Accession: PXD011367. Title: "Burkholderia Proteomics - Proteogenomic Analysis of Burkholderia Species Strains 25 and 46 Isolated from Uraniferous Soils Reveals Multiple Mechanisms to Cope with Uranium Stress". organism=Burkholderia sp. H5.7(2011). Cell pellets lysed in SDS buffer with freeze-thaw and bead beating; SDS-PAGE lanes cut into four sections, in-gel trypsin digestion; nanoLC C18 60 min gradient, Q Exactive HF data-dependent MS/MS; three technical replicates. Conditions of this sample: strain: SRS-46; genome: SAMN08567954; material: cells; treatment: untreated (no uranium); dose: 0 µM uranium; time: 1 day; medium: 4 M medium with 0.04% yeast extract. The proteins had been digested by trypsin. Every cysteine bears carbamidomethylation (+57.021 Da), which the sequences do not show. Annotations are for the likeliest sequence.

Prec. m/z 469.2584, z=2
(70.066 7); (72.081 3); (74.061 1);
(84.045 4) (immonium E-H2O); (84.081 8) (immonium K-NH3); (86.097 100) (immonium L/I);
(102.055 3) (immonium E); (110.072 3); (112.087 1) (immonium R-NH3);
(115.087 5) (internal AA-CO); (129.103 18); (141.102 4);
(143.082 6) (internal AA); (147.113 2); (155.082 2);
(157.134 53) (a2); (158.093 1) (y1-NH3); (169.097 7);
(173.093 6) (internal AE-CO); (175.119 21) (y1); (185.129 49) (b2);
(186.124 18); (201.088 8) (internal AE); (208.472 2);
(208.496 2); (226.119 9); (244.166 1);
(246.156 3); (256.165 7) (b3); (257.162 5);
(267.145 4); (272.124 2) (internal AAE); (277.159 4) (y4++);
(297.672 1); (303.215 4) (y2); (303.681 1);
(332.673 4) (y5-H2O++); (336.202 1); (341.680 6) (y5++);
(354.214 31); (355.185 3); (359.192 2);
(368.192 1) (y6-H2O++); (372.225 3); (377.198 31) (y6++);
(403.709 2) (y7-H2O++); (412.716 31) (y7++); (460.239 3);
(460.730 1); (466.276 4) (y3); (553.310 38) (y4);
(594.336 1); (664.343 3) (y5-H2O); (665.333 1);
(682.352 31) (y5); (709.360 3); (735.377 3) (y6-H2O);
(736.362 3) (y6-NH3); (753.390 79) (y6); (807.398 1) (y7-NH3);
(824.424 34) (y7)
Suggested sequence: LAAESYKR (secure, 99%)
Calculated mass: 936.5029 Da
Precursor error: -0.7 ppm
Intensity explained: 79%
Backbone bonds with an ion: 7 of 7
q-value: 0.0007
Order not fixed by the main ion series: none